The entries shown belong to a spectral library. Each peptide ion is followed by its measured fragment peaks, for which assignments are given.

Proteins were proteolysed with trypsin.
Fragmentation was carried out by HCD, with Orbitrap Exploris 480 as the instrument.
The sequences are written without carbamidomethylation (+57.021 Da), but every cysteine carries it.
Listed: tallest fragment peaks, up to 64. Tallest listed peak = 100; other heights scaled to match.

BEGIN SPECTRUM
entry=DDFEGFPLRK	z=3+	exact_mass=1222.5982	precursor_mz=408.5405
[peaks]
| 110.0712 | 9 |
| 120.0806 | 100 | (imm(F))
| 129.1022 | 6 | (y1-H2O+)
| 130.0862 | 3 | (y1-NH3+)
| 132.1018 | 3 |
| 136.0756 | 31 |
| 143.0449 | 2 |
| 147.1127 | 5 | (y1+)
| 156.0767 | 13 |
| 159.0765 | 3 |
| 175.1190 | 4 |
| 177.1022 | 8 |
| 185.0557 | 23 |
| 185.1648 | 6 |
| 187.1444 | 2 |
| 197.1284 | 3 |
| 203.0663 | 11 | (a2+)
| 213.1600 | 5 |
| 215.1393 | 11 |
| 217.1371 | 4 |
| 219.1494 | 9 |
| 231.0615 | 7 | (b2+)
| 235.1079 | 8 | (internal-DF-CO)
| 243.1342 | 5 |
| 247.1442 | 3 |
| 249.1239 | 13 | (internal-FE-CO)
| 249.1600 | 10 |
| 257.1794 | 20 | (y4++)
| 263.1030 | 2 | (internal-DF)
| 269.1614 | 5 |
| 273.0877 | 3 |
| 277.1187 | 9 | (internal-FE)
| 288.2035 | 2 |
| 295.1660 | 4 |
| 303.2140 | 3 | (y2+)
| 314.1131 | 2 |
| 328.0904 | 7 |
| 330.7130 | 2 | (y5++)
| 334.1398 | 6 | (internal-FEG)
| 334.2161 | 8 |
| 359.2244 | 3 | (y6++)
| 367.2447 | 2 | (internal-PLR)
| 367.2704 | 5 |
| 372.2065 | 2 |
| 384.7409 | 2 |
| 385.2558 | 11 |
| 387.0204 | 5 |
| 414.7398 | 11 | (y7-H2O++)
| 416.2980 | 8 | (y3+)
| 423.7457 | 2 | (y7++)
| 496.3241 | 4 | (y4-NH3+)
| 497.2795 | 2 | (y8++)
| 513.3505 | 47 | (y4+)
| 558.1194 | 4 |
| 570.3720 | 5 |
| 571.3042 | 2 |
| 589.3452 | 6 |
| 655.1719 | 4 |
| 660.4193 | 3 | (y5+)
| 667.4246 | 16 |
| 684.3933 | 3 |
| 717.4404 | 21 | (y6+)
| 768.4707 | 6 |
| 846.4832 | 7 | (y7+)
END SPECTRUM
Reliability: high